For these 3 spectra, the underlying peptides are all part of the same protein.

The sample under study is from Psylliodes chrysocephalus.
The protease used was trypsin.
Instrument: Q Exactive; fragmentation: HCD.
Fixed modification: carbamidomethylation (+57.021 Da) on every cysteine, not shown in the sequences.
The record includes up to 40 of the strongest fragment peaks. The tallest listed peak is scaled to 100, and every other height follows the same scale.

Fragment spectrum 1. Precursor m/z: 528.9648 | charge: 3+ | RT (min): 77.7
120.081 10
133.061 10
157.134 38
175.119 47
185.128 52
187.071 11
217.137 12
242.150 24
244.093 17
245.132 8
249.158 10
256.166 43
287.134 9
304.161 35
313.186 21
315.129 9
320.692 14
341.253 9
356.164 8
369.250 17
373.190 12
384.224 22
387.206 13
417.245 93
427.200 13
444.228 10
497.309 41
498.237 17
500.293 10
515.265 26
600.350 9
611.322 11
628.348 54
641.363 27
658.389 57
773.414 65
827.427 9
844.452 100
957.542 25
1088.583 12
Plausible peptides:
  IAALQMLADQLIER, probability 0.99
Peak identities:
a2: 157.134
y1: 175.119
b2: 185.128
int(AD): 187.071
int(ML-CO): 217.137
int(LQ): 242.150
int(DQ): 244.093
int(ML): 245.132
b3: 256.166
y2-NH3: 287.134
y2: 304.161
int(ALQ): 313.186
int(ADQ): 315.129
y5-H2O++: 320.692
a4: 341.253
b4: 369.250
int(LQM): 373.190
int(AALQ): 384.224
y3: 417.245
int(ALQM): 444.228
b5: 497.309
a6: 600.350
b6-NH3: 611.322
b6: 628.348
y5-NH3: 641.363
y5: 658.389
y6: 773.414
y7-NH3: 827.427
y7: 844.452
y8: 957.542
y9: 1088.583

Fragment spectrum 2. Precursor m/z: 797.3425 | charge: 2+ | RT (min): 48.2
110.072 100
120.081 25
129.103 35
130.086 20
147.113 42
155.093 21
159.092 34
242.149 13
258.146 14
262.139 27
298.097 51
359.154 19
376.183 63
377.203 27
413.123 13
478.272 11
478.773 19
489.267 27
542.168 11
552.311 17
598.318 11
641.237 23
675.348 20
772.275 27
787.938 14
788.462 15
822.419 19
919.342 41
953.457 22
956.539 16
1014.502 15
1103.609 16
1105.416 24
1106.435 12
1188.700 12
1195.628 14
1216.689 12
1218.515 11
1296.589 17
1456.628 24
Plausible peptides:
  HCDEVMFWINDK, probability 0.99
Peak identities:
imm H: 110.072
imm F: 120.081
y1-H2O: 129.103
y1-NH3: 130.086
y1: 147.113
imm W: 159.092
y2: 262.139
b2: 298.097
y3-NH3: 359.154
y3: 376.183
b3: 413.123
y4: 489.267
b4: 542.168
b5: 641.237
y5: 675.348
b6: 772.275
y6: 822.419
b7: 919.342
y7: 953.457
b8: 1105.416
b9: 1218.515
y10: 1296.589
y11: 1456.628

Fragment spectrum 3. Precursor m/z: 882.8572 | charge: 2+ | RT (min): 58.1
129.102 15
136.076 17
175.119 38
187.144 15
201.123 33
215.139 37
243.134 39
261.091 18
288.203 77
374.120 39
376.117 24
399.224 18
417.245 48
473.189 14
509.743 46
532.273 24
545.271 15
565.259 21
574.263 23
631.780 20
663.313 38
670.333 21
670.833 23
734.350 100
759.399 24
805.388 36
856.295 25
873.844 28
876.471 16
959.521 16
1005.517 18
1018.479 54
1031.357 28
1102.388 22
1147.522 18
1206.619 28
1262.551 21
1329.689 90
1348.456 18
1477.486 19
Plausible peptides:
  (pyro)-QMMEDEHFAMDEIR, probability 0.99
Peak identities:
y1: 175.119
int(EI-CO): 215.139
int(EI): 243.134
int(ME): 261.091
y2: 288.203
b3: 374.120
int(MED): 376.117
y3: 417.245
y8++: 509.743
y4: 532.273
y9-H2O++: 565.259
y9++: 574.263
y10++: 631.780
y5: 663.313
y6: 734.350
p-H2O++: 873.844
y8: 1018.479
b8: 1031.357
b9: 1102.388
y9: 1147.522
y10: 1262.551
b11: 1348.456

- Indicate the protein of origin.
  Spectrin alpha chain (PSYICH_LOCUS6512, A0A9P0G8J2).